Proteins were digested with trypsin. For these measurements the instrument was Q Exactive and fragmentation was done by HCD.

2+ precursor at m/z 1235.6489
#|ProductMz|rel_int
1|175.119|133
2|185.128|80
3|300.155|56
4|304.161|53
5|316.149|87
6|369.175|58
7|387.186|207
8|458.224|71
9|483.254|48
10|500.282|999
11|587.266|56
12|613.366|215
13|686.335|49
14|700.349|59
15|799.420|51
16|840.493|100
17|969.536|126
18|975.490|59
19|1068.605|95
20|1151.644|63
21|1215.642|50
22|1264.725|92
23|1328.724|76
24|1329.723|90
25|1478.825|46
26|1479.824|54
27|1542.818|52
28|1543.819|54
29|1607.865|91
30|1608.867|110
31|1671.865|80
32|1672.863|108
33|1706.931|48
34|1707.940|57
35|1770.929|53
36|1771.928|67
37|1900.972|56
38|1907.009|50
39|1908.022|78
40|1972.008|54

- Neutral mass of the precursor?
  (m/z − 1.00728) × 2 = 2469.283 Da.

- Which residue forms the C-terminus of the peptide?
  R, arginine.

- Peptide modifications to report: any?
  Yes, this peptide carries oxidation on M13.

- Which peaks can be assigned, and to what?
  500.282 (y4), 613.366 (y5), 387.186 (b4), 175.119 (y1), 969.536 (y8), 1608.867 (y14-CH4SO isotope), 1672.863 (y14 isotope), 840.493 (y7), 1068.605 (y9), 1264.725 (y11-CH4SO), 1607.865 (y14-CH4SO), 1329.723 (y11 isotope), 316.149 (int. ISD), 1671.865 (y14), 185.128 (b2), 1908.022 (y17-CH4SO isotope), 1328.724 (y11), 1771.928 (y15 isotope), 1151.644 (y10-CH4SO), 700.349 (b7), 369.175 (b4-H2O), 1707.940 (y15-CH4SO isotope), 300.155 (int. DIA), 1479.824 (y13-CH4SO isotope), 1543.819 (y13 isotope), 304.161 (y2), 1770.929 (y15), 1542.818 (y13), 799.420 (b8), 1907.009 (y17-CH4SO), 1215.642 (y10), 483.254 (y4-NH3), 1706.931 (y15-CH4SO), 1478.825 (y13-CH4SO)

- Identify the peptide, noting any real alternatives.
  AISDIAEVEDVLM(+15.99)VENIIPVER
Est. probability: 90%

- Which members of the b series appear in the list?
  b2, b4, b7 and b8.

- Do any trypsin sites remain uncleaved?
  Count: 0.